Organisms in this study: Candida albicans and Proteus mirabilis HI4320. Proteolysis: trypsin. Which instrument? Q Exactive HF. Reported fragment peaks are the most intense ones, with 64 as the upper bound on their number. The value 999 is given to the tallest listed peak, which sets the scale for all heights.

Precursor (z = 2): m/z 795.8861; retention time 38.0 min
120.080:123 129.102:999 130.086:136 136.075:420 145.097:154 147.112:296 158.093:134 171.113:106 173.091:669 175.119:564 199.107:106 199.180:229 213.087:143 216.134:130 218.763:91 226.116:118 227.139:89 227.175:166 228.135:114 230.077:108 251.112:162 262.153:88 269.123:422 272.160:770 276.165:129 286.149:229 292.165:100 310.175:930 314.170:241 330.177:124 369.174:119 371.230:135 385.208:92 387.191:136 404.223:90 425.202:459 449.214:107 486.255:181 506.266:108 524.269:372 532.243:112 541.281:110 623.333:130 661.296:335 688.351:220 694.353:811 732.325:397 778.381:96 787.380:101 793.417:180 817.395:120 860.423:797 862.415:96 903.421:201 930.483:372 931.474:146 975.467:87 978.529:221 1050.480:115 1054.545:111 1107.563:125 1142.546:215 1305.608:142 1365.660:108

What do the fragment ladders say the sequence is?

The uncharged mass of the precursor at m/z 795.8861 (2+) is 1589.758 Da.

y fragments, read from the C-terminus, starting with one water and one proton (19.018):
y1 175.119: +156.101 = R
y2 276.165: +101.046 = T
y3 404.223: +128.058 = Q
y4 541.281: +137.058 = H
y5 688.351: +147.070 = F
y6 817.395: +129.044 = E
y7 930.483: +113.088 = L/I
y9 1142.546: +212.063 = a gap that fits D + P (order open)
y10 1305.608: +163.062 = Y
The last y ion falls 285.16 short of MH+, which corresponds to a gap that fits E + R, or V + W (order open)

b series, N-terminal residue first, counted from a proton (1.007):
b2 286.149: +285.142 = a gap that fits E + R, or V + W (order open)
b3 449.214: +163.065 = Y
b5 661.296: +212.082 = a gap that fits D + P (order open)
b7 903.421: +242.125 = a gap that fits E + L/I, or K + N (order open)
b8 1050.480: +147.059 = F

So far the sequence reads {285.142}Y{212.082}LEFHQTR, with masses in place of the unread parts. L = Leu or Ile.

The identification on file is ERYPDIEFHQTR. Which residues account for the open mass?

- ER: calculated 285.144, observed 285.142
- PD: calculated 212.080, observed 212.082
The peptide's calculated mass is 1589.759 Da.

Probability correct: 99%
Fragment assignments:
F immonium	120.080
Y immonium	136.075
y1-NH3+	158.093
y1+	175.119
b2-NH3+	269.123
y2+	276.165
b2+	286.149
y3-NH3+	387.191
y3+	404.223
b3+	449.214
y4+	541.281
b5+	661.296
y5+	688.351
precursor-NH3++	787.380
y6+	817.395
b7+	903.421
y7+	930.483
b8+	1050.480
y9+	1142.546
y10+	1305.608
Likely interfering peptide: ILEEEGKVPATYSR, 2+, precursor 796.42. Ions: b2+ 227.175, y6+ 694.353, y7+ 793.417, y9+ 978.529, y12+ 1365.660